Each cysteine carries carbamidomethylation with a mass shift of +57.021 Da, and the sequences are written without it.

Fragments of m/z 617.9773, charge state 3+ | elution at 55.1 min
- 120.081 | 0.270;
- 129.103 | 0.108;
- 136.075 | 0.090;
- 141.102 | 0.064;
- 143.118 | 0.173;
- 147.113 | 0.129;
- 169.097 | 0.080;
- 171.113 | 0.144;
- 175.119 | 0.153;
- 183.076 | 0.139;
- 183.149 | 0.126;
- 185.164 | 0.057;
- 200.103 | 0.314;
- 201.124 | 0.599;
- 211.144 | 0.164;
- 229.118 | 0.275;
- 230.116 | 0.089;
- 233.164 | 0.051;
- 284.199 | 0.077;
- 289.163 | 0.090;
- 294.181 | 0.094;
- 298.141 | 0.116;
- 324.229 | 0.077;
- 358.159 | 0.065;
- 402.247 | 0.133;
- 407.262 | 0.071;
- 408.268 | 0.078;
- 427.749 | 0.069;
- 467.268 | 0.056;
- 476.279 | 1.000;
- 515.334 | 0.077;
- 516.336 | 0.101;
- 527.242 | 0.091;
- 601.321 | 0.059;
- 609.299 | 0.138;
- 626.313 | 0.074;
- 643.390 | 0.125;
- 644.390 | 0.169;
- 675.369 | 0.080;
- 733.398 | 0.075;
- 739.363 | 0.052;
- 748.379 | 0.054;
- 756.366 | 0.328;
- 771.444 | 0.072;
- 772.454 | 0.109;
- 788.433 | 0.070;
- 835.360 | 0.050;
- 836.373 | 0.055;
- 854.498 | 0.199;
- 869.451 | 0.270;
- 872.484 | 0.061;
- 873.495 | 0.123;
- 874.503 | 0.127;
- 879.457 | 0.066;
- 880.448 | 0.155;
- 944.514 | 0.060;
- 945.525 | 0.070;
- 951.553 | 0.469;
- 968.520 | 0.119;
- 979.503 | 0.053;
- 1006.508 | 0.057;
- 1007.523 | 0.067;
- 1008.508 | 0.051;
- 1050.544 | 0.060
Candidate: DLEPAETQVLFNNYAK (90%)
Modified residues: none
Chemical formula: C83H126N20O28
Precursor error: +2.7 ppm
Share of listed intensity explained: 31%
Cleavages seen: 7 of 15
Assigned peaks: [(120.081, "immonium F"), (129.103, "y1-H2O"), (136.075, "immonium Y"), (147.113, "y1"), (201.124, "a2"), (229.118, "b2"), (298.141, "internal-EPA"), (358.159, "b3"), (527.242, "internal-PAETQ"), (609.299, "y5"), (626.313, "internal-PAETQV"), (739.363, "y13-NH3++"), (756.366, "y6"), (869.451, "y7"), (968.520, "y8")]

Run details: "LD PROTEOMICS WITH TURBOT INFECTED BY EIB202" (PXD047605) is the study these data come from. The biological source of the sample is Scophthalmus maximus. Recorded for this sample: material: liver lipid droplets; time: 48 hours post-injection; treatment: PBS injection (control). For digestion, trypsin was used. The fragmentation method was HCD, and the measurements were made on Q Exactive HF.